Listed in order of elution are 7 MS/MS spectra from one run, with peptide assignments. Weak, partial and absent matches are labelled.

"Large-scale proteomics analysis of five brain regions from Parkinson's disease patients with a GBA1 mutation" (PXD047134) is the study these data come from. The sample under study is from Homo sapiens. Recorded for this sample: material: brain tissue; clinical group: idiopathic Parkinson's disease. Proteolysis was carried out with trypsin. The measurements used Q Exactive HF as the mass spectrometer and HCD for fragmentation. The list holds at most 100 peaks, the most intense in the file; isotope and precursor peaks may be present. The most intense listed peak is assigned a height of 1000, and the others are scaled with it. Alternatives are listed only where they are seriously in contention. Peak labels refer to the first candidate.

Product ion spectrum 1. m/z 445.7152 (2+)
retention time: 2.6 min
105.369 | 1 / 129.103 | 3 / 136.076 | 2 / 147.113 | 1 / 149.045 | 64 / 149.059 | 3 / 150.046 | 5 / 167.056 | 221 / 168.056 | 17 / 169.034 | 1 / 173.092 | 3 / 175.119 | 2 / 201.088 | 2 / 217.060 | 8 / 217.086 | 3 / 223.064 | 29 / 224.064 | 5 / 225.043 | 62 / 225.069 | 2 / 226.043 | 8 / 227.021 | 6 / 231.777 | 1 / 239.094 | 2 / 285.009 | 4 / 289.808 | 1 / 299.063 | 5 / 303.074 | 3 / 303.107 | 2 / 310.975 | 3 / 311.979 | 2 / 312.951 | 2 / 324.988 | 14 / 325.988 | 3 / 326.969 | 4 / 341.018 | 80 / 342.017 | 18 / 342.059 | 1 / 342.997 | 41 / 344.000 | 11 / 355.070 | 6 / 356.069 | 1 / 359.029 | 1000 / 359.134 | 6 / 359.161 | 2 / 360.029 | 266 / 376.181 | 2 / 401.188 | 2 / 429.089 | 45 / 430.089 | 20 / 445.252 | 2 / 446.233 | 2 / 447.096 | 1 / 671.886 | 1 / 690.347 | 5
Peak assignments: 147.113 = y1, 376.181 = y3, 690.347 = y6, 201.088 = b2, 129.103 = y1-H2O, 359.161 = y3-NH3, 401.188 = y7-H2O++, 173.092 = a2
Possible sequences:
#1 AEADKNDK [60%]

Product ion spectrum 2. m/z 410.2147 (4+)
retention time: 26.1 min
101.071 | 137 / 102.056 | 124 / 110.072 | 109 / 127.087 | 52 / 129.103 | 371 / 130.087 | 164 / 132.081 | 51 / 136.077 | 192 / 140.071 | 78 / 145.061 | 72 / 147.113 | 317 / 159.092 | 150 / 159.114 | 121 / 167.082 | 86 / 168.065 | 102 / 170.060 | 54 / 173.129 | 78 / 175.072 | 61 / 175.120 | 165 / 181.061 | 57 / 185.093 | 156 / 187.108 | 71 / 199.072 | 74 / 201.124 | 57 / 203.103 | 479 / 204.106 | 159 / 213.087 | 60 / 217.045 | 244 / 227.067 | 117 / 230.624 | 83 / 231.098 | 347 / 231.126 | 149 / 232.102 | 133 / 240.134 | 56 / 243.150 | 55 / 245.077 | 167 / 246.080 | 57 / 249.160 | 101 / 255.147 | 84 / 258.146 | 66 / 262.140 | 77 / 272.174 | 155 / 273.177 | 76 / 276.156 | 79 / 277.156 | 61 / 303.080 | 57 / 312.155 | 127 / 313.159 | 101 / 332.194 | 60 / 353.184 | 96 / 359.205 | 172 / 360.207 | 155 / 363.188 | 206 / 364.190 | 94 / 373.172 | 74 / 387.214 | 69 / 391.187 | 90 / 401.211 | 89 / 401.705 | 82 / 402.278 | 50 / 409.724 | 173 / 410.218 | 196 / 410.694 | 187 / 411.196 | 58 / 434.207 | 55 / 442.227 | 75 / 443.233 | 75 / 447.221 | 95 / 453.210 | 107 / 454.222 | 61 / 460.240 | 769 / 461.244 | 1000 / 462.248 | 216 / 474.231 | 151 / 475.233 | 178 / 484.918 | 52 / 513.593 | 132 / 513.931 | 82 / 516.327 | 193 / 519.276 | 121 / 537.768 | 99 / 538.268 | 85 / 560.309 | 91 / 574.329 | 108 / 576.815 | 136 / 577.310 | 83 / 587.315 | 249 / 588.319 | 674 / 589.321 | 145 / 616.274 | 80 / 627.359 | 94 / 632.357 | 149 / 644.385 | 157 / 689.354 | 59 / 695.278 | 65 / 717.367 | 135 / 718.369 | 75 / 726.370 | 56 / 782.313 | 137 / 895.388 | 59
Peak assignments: 147.113 = y1, 402.278 = y3, 516.327 = y4, 644.385 = y5, 576.815 = y9++, 726.370 = y12++, 513.593 = y13+++, 187.108 = b2, 129.103 = y1-H2O, 130.087 = y1-NH3, 627.359 = y5-NH3, 689.354 = y11-NH3++, 717.367 = y12-H2O++, 159.114 = a2, 101.071 = Q immonium, 102.056 = E immonium, 110.072 = H immonium, 513.931 = y13+++ iso1
Possible sequences:
#1 VSGNQHEELQNVRK [99%]
Mods: none
Chemical formula: C67H112N24O24
Calculated mass: 1636.8281 Da
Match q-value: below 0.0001
Source protein: Atlastin-1 (ATL1, Q8WXF7)

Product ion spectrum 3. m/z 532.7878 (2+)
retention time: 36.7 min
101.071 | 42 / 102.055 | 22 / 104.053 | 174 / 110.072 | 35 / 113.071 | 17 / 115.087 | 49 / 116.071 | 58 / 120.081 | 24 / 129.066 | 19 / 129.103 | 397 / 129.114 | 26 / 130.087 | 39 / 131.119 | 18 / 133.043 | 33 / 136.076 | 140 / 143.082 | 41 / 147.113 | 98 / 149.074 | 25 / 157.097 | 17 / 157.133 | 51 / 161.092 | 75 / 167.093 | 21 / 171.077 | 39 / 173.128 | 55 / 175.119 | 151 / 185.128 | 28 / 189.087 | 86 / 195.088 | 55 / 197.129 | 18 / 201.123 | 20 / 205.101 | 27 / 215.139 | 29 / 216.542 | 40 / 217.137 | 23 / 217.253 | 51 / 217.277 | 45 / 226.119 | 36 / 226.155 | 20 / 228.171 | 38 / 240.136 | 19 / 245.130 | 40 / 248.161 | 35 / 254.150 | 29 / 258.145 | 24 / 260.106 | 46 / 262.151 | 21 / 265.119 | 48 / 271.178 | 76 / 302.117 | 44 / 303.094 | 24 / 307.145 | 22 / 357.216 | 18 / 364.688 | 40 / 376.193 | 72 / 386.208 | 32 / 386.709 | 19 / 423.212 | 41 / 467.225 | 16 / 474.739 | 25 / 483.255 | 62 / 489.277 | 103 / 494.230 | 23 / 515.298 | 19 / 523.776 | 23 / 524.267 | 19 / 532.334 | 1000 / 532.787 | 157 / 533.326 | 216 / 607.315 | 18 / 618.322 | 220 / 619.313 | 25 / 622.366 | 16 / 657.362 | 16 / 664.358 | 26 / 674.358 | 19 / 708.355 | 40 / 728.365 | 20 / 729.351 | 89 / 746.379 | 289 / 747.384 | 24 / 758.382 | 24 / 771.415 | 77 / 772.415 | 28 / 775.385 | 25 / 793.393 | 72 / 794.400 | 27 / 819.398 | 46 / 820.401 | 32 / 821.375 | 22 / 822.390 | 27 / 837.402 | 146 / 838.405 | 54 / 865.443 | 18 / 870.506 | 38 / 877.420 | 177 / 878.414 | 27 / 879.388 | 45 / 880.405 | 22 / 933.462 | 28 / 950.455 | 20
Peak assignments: 147.113 = y1, 494.230 = y4, 607.315 = y5, 708.355 = y6, 837.402 = y7, 483.255 = y8++, 228.171 = b2, 357.216 = b3, 129.103 = y1-H2O, 130.087 = y1-NH3, 258.145 = y2-H2O, 819.398 = y7-H2O, 474.739 = y8-NH3++, 771.415 = b7-H2O, 386.208 = b7-H2O++, 523.776 = precursor-H2O++, 524.267 = precursor-NH3++, 532.787 = precursor++, 102.055 = E immonium, 104.053 = M immonium, 386.709 = b7-H2O++ iso1, 772.415 = b7-H2O iso1, 820.401 = y7-H2O iso1, 838.405 = y7 iso1
Possible sequences:
#1 VKETLSMEK [99%]
Mods: none
Chemical formula: C45H81N11O16S
Calculated mass: 1063.5583 Da
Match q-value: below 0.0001
Source protein: Protein piccolo (PCLO, Q9Y6V0)
Probably co-isolated: STMQELNSR (2+), giving 175.119 = y1, 189.087 = b2, 262.151 = y2, 376.193 = y3, 489.277 = y4, 618.322 = y5, 746.379 = y6, 877.420 = y7

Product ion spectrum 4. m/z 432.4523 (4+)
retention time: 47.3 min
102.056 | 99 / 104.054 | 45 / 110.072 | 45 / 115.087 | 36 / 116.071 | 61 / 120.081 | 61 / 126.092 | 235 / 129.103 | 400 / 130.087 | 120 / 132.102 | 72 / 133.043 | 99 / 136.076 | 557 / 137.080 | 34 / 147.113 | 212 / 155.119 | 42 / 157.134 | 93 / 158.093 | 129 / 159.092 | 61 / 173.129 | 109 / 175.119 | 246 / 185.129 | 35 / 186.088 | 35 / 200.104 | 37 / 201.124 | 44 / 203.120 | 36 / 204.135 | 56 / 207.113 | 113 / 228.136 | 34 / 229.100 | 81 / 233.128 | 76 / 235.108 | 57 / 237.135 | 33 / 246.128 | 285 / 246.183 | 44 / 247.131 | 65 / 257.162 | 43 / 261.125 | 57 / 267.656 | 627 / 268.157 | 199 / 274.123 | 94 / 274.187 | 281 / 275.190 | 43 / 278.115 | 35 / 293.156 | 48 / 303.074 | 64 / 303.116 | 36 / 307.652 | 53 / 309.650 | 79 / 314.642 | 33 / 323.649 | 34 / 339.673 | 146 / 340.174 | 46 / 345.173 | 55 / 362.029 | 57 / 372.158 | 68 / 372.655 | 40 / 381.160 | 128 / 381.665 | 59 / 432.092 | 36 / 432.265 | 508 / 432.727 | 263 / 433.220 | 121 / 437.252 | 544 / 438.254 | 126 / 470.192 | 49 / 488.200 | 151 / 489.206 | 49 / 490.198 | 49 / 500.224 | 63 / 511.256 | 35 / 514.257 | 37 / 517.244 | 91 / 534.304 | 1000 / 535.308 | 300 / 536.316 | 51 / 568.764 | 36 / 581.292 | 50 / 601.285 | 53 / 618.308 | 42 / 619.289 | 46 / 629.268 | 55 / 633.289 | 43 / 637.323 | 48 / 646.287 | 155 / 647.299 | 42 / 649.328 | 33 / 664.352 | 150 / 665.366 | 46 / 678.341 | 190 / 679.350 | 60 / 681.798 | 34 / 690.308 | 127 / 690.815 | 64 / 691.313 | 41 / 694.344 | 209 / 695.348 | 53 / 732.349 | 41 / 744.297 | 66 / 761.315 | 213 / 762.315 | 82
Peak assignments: 147.113 = y1, 568.764 = y9++, 633.289 = y10++, 690.308 = y11++, 185.129 = b2, 129.103 = y1-H2O, 130.087 = y1-NH3, 261.125 = y2-NH3, 681.798 = y11-NH3++, 157.134 = a2, 102.056 = E immonium, 104.054 = M immonium, 110.072 = H immonium, 136.076 = Y immonium, 137.080 = Y immonium iso1, 690.815 = y11++ iso1, 691.313 = y11++ iso2
Possible sequences:
#1 LAYNESEDRHYAMK [90%]
Mods: none
Chemical formula: C74H111N21O25S
Calculated mass: 1725.7781 Da
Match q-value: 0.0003
Source protein: Calcium/calmodulin-dependent protein kinase kinase 1 (CAMKK1, Q8N5S9)

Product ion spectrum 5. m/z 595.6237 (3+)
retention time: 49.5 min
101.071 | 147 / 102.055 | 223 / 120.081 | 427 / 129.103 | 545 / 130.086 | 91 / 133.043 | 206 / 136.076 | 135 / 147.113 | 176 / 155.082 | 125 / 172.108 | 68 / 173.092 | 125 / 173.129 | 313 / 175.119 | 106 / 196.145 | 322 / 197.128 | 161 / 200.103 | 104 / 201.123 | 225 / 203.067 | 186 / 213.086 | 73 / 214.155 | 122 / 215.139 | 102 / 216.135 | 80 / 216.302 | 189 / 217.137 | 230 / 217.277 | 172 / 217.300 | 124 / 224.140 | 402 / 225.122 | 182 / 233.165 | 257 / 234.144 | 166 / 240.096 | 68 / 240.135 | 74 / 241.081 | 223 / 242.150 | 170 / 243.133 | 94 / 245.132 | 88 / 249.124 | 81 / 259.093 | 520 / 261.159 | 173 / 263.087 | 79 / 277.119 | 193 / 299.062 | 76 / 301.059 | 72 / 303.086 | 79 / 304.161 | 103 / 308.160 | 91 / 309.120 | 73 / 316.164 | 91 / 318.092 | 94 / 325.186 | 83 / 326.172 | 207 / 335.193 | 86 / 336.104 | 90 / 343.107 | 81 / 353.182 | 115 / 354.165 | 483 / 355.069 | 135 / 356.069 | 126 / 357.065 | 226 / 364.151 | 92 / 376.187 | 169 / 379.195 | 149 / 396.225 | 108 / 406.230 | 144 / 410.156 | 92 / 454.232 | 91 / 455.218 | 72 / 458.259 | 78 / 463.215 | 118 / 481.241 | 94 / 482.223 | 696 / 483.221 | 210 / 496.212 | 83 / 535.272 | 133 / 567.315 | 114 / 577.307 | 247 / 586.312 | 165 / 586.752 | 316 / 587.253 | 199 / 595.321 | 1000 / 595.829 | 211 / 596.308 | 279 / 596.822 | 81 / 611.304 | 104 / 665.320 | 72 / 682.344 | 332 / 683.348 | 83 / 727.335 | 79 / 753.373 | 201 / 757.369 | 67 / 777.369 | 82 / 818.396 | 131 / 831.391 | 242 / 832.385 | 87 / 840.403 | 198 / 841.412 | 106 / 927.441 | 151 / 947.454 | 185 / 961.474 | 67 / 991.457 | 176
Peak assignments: 147.113 = y1, 406.230 = y4, 535.272 = y5, 682.344 = y6, 753.373 = y7, 840.403 = y8, 927.441 = y9, 201.123 = b2, 458.259 = b4, 757.369 = b7, 379.195 = b7++, 129.103 = y1-H2O, 130.086 = y1-NH3, 665.320 = y6-NH3, 455.218 = y9-H2O++, 173.129 = a2, 102.055 = E immonium, 120.081 = F immonium, 683.348 = y6 iso1, 841.412 = y8 iso1
Possible sequences:
#1 LSKEPSDTSSAFESTAK [99%]
Mods: none
Chemical formula: C75H121N19O31
Calculated mass: 1783.8476 Da
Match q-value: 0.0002
Source protein: Nuclear receptor coactivator 7 (NCOA7, Q8NI08)

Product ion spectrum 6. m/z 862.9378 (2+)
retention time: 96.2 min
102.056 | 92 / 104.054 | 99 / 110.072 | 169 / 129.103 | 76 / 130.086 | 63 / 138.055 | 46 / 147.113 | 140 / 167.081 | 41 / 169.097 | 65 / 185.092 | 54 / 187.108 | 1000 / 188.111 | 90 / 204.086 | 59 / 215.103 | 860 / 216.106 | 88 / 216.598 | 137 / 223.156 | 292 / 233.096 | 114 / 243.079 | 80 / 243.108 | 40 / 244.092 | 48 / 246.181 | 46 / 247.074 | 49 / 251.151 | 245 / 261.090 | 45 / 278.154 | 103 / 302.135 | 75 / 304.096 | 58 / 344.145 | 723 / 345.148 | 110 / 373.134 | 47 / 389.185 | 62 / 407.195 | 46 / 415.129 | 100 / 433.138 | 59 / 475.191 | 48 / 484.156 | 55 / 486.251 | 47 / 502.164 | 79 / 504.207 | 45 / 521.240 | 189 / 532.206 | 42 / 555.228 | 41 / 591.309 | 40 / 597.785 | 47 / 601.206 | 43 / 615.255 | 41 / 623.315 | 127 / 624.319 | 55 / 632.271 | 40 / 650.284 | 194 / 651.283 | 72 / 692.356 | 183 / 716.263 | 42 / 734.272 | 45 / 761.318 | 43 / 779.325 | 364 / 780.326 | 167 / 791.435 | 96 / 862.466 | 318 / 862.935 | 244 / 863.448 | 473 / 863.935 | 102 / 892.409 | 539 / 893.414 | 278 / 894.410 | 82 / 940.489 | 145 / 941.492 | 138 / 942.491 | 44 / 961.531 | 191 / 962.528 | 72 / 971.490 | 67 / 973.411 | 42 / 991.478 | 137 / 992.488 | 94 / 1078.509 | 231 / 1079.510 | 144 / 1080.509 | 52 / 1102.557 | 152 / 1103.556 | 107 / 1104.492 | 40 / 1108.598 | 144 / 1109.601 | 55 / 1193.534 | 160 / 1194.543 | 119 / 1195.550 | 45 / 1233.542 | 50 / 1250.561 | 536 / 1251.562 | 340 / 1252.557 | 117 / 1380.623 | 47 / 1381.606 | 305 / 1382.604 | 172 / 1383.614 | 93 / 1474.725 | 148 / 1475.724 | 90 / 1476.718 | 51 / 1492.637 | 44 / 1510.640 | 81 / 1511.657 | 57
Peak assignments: 147.113 = y1, 246.181 = y2, 1102.557 = y10, 1474.725 = y14, 251.151 = b2, 623.315 = b6, 597.785 = b11++, 1380.623 = b13, 129.103 = y1-H2O, 130.086 = y1-NH3, 223.156 = a2, 862.935 = precursor++, 110.072 = H immonium, 624.319 = b6 iso1, 1103.556 = y10 iso1, 1475.724 = y14 iso1, 1476.718 = y14 iso2
Possible sequences:
#1 HIGSIDPTC(cam)NVADVVK [90%]
Mods: carbamidomethylation on C9
Chemical formula: C73H121N21O25S
Calculated mass: 1723.8563 Da
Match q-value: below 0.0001
Source protein: [Pyruvate dehydrogenase (acetyl-transferring)] kinase isozyme 3, mitochondrial (PDK3, Q15120)

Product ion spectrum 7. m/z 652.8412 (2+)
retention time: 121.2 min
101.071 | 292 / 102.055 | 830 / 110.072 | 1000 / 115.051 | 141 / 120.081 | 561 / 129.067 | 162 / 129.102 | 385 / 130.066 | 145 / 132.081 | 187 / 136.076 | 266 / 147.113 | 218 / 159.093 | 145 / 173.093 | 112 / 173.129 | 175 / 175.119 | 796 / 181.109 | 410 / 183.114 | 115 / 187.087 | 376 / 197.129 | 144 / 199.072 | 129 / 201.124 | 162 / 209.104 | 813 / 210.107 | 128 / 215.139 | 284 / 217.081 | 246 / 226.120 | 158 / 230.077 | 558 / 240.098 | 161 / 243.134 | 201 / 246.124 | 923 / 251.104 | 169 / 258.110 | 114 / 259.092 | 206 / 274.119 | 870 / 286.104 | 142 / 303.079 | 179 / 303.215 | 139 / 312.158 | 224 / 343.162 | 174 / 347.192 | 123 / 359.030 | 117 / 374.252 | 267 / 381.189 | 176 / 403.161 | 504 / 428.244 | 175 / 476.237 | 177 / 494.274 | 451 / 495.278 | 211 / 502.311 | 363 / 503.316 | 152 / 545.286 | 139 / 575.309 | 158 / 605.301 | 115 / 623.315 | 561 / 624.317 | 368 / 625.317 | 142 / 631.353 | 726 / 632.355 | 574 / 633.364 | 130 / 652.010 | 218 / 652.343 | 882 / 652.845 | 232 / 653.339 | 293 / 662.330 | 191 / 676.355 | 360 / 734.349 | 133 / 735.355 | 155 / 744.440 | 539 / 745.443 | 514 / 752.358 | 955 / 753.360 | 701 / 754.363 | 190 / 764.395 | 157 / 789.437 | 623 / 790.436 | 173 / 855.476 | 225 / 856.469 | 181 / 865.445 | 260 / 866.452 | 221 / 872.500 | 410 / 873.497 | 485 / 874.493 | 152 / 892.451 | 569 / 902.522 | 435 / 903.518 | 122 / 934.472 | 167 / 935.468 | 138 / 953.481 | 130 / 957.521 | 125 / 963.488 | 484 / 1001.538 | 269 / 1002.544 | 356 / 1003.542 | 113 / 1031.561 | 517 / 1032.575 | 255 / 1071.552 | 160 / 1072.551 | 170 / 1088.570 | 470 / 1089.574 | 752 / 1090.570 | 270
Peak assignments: 147.113 = y1, 347.192 = y3, 476.237 = y4, 575.309 = y5, 676.355 = y6, 789.437 = y7, 902.522 = y8, 1031.561 = y9, 274.119 = b2, 403.161 = b3, 129.102 = y1-H2O, 201.124 = y2-NH3, 246.124 = a2, 652.845 = precursor++, 102.055 = E immonium, 159.093 = W immonium, 790.436 = y7 iso1, 903.518 = y8 iso1
Possible sequences:
#1 SWEIITVEEAK [99%]
Mods: none
Chemical formula: C59H93N13O20
Calculated mass: 1303.6660 Da
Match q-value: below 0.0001
Source protein: Nuclear receptor coactivator 7 (NCOA7, Q8NI08)
Probably co-isolated: HATALEELSEQLEQAKR (3+), giving 175.119 = y1, 209.104 = b2, 303.215 = y2, 374.252 = y3, 381.189 = b4, 494.274 = b5, 502.311 = y4, 623.315 = b6, 631.353 = y5, 744.440 = y6, 752.358 = b7, 865.445 = b8, 872.500 = y7, 1001.538 = y8, 1088.570 = y9